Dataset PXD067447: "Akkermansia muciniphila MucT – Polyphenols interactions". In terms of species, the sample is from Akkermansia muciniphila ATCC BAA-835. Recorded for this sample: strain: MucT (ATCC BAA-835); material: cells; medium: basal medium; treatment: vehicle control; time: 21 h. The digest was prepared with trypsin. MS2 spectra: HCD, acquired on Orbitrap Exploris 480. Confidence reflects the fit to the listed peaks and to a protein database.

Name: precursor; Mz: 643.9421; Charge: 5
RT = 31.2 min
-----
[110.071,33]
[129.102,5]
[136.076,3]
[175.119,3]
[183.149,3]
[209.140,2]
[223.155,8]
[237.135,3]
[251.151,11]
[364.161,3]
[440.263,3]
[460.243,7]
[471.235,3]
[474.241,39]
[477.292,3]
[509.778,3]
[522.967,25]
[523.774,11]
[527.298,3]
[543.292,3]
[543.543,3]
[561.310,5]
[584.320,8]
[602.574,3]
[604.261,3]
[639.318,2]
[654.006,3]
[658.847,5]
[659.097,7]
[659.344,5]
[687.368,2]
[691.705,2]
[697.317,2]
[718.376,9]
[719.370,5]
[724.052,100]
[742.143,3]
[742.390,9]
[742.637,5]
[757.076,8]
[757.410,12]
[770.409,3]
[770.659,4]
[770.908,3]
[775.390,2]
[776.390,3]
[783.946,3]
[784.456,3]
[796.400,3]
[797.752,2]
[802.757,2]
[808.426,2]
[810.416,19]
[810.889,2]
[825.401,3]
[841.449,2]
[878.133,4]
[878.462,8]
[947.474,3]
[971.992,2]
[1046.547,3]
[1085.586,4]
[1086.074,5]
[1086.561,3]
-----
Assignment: HLGYLPEHVPLYDDQRVTEYLKFRAR - fairly high
Theoretical neutral mass: 3214.6676 Da
Error: +2.0 ppm
Share of listed intensity explained: 73%
Bonds covered: 12 of 25
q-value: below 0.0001
Species: Akkermansia muciniphila
Precursor neutral mass: 3214.674 Da
Order taken from the database: H1-L2, G3-Y4, P6-E7, Y12-D13, Q15-E19, Y20-A25
Peak identities:
mz,ion
175.12,y1
477.29,y7++
783.95,y12++
522.97,y12+++
561.31,y13+++
654.01,y15+++
691.71,y16+++
724.05,y17+++
757.08,y18+++
802.76,y19+++
878.13,y21+++
251.15,b2
471.24,b4
584.32,b5
810.42,b7
947.47,b8
474.24,b8++
1046.55,b9
523.77,b9++
825.40,b14++
971.99,y15-NH3++
223.16,a2
209.14,internal HV-CO
237.14,internal HV
364.16,internal PEH
604.26,internal PLYDD
110.07,imm H
136.08,imm Y
757.41,y18+++ isotope
878.46,y21+++ isotope